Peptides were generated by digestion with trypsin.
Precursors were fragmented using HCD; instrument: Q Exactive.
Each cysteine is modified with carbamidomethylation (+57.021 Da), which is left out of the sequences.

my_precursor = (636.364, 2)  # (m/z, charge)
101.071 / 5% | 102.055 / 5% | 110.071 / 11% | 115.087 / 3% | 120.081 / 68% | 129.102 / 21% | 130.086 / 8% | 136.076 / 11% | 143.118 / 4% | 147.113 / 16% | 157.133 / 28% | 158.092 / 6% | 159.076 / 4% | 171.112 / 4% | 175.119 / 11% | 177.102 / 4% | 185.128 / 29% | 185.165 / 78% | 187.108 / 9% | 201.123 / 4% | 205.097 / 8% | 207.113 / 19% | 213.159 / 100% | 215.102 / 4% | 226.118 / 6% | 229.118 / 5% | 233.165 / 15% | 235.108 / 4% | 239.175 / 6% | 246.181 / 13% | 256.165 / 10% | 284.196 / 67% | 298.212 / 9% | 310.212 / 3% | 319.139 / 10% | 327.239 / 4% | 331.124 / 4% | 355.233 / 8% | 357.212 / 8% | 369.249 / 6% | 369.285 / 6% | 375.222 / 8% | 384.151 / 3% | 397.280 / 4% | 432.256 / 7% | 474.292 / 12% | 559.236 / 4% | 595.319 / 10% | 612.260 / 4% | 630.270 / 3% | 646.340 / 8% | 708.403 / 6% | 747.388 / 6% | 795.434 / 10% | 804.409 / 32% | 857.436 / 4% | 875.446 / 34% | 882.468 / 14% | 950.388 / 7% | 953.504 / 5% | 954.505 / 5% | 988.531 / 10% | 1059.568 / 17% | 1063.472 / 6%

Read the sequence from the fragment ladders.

Precursor at m/z 636.364 and 2+, hence neutral mass 1270.713 Da.

y-ion series, C-terminus onward, starting at 19.018 (water plus a proton):
y1 147.113: +128.095 = K
y2 246.181: +99.068 = V
y3 375.222: +129.041 = E
y4 474.292: +99.070 = V
y6 646.340: +172.048 = tentatively D + G, order unknown
y7 747.388: +101.048 = T
y8 804.409: +57.021 = G
y9 875.446: +71.037 = A
y10 988.531: +113.085 = L/I
y11 1059.568: +71.037 = A
From the last y ion to the whole peptide (MH+): 212.15 = tentatively L/I + V, order unknown

b series, reading in from the N-terminus, initial value a proton (1.007):
b2 213.159: +212.152 = tentatively L/I + V, order unknown
b3 284.196: +71.037 = A
b4 397.280: +113.084 = L/I

These singly charged ions give only part of the sequence: <gap 212.152>ALAGT<gap 172.048>VEVK. L = Leu or Ile.

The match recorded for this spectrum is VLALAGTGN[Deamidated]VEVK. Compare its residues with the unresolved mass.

The gap of 212.152 is VL, calculated 212.152.
The gap of 172.048 is GN[Deamidated], calculated 172.048.
Its calculated mass is 1270.713 Da, and the precursor gives 1270.713.

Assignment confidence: 98%
Assigned peaks: immonium E = 102.055; y1-H2O = 129.102; y1-NH3 = 130.086; y1 = 147.113; internal-LA-CO = 157.133; internal-GT = 159.076; internal-LA = 185.128; a2 = 185.165; internal-N[Deamidated]V-CO = 187.108; internal-VE-CO = 201.123; b2 = 213.159; internal-N[Deamidated]V = 215.102; internal-VE = 229.118; y2 = 246.181; internal-ALA = 256.165; b3 = 284.196; internal-LAL = 298.212; internal-GTGN[Deamidated] = 331.124; y3-H2O = 357.212; internal-LALA = 369.249; a4 = 369.285; y3 = 375.222; b4 = 397.280; y4 = 474.292; y6 = 646.340; y7 = 747.388; y8 = 804.409; y9-H2O = 857.436; y9 = 875.446; y10 = 988.531; y11 = 1059.568